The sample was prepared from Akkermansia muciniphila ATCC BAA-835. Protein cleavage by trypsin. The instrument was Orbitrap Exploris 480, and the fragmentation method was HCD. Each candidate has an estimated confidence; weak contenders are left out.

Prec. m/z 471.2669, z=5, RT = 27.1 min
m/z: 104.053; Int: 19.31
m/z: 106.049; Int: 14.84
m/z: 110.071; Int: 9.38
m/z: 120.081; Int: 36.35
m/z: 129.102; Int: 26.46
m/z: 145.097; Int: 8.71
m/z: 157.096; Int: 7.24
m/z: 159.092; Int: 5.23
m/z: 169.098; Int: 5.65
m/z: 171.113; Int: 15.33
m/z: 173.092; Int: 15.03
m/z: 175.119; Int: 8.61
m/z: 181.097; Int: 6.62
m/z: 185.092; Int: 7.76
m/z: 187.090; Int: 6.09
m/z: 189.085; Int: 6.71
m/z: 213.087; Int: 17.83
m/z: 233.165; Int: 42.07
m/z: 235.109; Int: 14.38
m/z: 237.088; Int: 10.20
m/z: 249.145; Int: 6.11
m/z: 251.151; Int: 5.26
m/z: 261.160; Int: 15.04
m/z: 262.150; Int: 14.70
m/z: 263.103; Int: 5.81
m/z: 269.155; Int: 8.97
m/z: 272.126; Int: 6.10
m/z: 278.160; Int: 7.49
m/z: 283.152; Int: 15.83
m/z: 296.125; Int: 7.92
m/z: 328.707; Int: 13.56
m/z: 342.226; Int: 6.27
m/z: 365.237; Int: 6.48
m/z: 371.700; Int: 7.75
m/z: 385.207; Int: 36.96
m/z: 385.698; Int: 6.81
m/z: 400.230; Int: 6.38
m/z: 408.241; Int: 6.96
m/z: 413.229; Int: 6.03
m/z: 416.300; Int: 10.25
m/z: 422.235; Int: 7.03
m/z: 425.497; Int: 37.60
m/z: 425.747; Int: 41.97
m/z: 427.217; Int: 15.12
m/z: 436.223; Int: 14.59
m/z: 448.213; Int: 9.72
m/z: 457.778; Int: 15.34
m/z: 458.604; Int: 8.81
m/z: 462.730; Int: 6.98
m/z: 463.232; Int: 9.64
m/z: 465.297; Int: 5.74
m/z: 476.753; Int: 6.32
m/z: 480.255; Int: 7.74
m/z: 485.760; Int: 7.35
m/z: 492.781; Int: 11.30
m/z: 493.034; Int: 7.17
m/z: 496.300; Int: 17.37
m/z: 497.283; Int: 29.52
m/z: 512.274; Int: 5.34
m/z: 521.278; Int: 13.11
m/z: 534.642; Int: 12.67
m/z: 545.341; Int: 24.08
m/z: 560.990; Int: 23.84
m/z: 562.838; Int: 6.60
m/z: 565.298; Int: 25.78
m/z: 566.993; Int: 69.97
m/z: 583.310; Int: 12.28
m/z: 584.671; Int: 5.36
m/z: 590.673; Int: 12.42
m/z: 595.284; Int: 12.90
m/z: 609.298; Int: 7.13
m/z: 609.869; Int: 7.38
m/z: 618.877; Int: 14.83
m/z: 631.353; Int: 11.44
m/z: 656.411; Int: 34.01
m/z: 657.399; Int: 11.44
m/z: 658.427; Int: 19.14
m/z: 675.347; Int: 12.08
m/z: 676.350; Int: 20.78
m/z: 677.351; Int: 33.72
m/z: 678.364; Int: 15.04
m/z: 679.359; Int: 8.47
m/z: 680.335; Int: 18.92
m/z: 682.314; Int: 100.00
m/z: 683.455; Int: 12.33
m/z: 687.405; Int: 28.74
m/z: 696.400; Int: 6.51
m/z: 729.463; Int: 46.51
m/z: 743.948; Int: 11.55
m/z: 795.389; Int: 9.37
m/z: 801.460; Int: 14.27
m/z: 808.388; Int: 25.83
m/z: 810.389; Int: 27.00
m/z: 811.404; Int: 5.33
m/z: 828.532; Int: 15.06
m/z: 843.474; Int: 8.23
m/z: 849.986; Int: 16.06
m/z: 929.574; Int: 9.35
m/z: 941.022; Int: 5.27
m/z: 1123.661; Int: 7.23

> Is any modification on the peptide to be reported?
None.

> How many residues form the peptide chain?
Length: 22 residues.

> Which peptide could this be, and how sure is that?
LGVDPTAPDIHLGHTVAIEKLR (prob. 0.99)

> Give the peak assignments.
110.07 imm(H); 171.11 b2; 175.12 y1; 272.13 int. GVD; 365.24 y6^2+; 385.21 b4; 416.30 y3; 458.60 y12^3+; 463.23 int. PDIH; 465.30 y8^2+; 496.30 y13^3+; 534.64 y14^3+; 545.34 y4; 565.30 b6-H2O; 566.99 y15^3+; 583.31 b6; 590.67 y16^3+; 609.87 y11-H2O^2+; 618.88 y11^2+; 658.43 y5; 687.41 y12^2+; 729.46 y6; 743.95 y13^2+; 801.46 y14^2+; 828.53 y7; 849.99 y15^2+; 929.57 y8; 1123.66 y10

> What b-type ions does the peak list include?
b2, b4 and b6.

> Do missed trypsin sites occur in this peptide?
Uncut after K20; total 1.

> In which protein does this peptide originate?
Tyrosine--tRNA ligase (Amuc_0140, B2ULU0), residues 37 to 58.

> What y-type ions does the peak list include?
y1, y3, y4, y5, y6, y7, y8, y10, y11, y12, y13, y14, y15 and y16.